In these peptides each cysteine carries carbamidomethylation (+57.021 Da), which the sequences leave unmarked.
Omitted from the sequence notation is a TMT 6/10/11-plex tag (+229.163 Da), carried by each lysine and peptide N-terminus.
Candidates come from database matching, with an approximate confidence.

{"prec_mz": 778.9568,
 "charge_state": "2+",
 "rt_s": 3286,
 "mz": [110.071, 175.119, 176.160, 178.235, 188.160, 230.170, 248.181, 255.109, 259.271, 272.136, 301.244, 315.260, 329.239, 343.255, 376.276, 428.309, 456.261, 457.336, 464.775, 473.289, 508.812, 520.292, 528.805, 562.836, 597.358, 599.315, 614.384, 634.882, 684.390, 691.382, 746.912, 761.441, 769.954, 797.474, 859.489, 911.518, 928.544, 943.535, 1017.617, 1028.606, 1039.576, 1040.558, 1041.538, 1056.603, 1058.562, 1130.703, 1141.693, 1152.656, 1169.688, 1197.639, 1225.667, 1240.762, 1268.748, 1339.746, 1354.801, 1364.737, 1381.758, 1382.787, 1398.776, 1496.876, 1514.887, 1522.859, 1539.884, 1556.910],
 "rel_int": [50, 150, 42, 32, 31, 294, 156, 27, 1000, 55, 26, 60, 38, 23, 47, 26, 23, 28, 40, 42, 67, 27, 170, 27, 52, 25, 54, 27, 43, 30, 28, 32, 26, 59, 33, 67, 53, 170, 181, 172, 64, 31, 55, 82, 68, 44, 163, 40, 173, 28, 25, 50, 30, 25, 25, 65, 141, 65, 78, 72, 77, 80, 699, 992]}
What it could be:
1. LRDSLNQLVNR (prob. 99%)
PTMs: only the fixed ones
Chemical formula: C63[13C]4H118N21[15N]O20
Theoretical neutral mass: 1555.8997 Da
Share of listed intensity explained: 51%
Backbone bonds with an ion: 8 of 10
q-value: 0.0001
Protein: Surfactin synthase subunit 2 (srfAB, Q04747)
Organism: Bacillus subtilis
Fragment ions: [(175.119, "y1"), (943.535, "y8"), (1058.562, "y9"), (343.255, "b1"), (614.384, "b3"), (928.544, "b6"), (464.775, "b6^2"), (1056.603, "b7"), (528.805, "b7^2"), (1169.688, "b8"), (1268.748, "b9"), (634.882, "b9^2"), (1382.787, "b10"), (272.136, "y2-NH3"), (1040.558, "y9-H2O"), (1041.538, "y9-NH3"), (1197.639, "y10-NH3"), (597.358, "b3-NH3"), (684.390, "b4-NH3"), (797.474, "b5-NH3"), (911.518, "b6-NH3"), (456.261, "b6-NH3^2"), (1039.576, "b7-NH3"), (520.292, "b7-NH3^2"), (1152.656, "b8-NH3"), (315.260, "a1"), (1028.606, "a7"), (1141.693, "a8"), (1240.762, "a9"), (1354.801, "a10"), (769.954, "p-H2O^2"), (1556.910, "p"), (230.170, "whole tag")]

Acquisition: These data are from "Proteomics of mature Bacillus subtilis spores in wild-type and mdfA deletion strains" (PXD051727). Taxonomy: Bacillus subtilis PY79. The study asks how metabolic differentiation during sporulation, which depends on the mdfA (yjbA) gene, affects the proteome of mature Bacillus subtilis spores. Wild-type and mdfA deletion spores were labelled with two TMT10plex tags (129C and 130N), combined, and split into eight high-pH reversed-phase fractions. Recorded for this sample: strain: PY79; material: mature spores; extract: high pH reversed-phase peptide fraction; fraction: 6. Proteolysis: trypsin. Acquisition was done on Orbitrap Fusion.